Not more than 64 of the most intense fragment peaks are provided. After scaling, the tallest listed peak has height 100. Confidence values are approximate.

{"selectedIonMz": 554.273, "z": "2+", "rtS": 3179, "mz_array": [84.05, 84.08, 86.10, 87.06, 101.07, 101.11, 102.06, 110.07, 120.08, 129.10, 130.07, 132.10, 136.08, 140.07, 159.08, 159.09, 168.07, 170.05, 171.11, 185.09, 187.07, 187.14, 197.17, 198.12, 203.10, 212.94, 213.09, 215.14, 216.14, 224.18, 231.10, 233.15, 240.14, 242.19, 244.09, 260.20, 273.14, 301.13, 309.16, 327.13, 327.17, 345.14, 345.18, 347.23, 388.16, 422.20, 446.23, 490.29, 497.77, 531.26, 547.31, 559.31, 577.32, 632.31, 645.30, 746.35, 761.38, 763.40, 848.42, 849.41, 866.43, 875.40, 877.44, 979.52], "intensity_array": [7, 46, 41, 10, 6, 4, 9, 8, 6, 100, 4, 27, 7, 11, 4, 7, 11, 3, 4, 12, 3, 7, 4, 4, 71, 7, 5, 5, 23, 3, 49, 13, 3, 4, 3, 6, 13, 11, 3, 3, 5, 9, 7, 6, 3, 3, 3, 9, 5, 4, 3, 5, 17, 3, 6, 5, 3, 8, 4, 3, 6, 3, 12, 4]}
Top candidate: TENWSKETL - very strong
Chemical formula: C48H74N12O18 | Calculated mass: 1106.5244 Da | Bond coverage: 7 of 8 | Source protein: Sacsin (SACS, Q9NZJ4) | Protein positions: 3613-3621 | Protein's organism: Homo sapiens | Precursor neutral mass: 1106.531 Da | Residues the ladder does not order: T1-E2
Labelled peaks: y1 = 132.10, y2 = 233.15, y4 = 490.29, y5 = 577.32, y6 = 763.40, y7 = 877.44, b2 = 231.10, b3 = 345.14, b6 = 746.35, b7 = 875.40, y2-18 = 215.14, y5-18 = 559.31, b2-18 = 213.09, b3-18 = 327.13, a2 = 203.10, internal SK-18 = 198.12, internal SK = 216.14, internal EN = 244.09, internal NW-28 = 273.14, internal NW = 301.13, internal SKE-18 = 327.17, internal SKE = 345.18, internal NWS = 388.16, internal SKET = 446.23, internal WSKE = 531.26, imm. E-18 = 84.05, imm. K-17 = 84.08, imm. L/I = 86.10, imm. N = 87.06, imm. K = 101.11, imm. E = 102.06, imm. W = 159.09

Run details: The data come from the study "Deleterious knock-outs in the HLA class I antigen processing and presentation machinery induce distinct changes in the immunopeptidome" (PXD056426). The sample was taken from Homo sapiens. Which protease was used? None; the peptides were measured undigested. Measured on Q Exactive HF (HCD).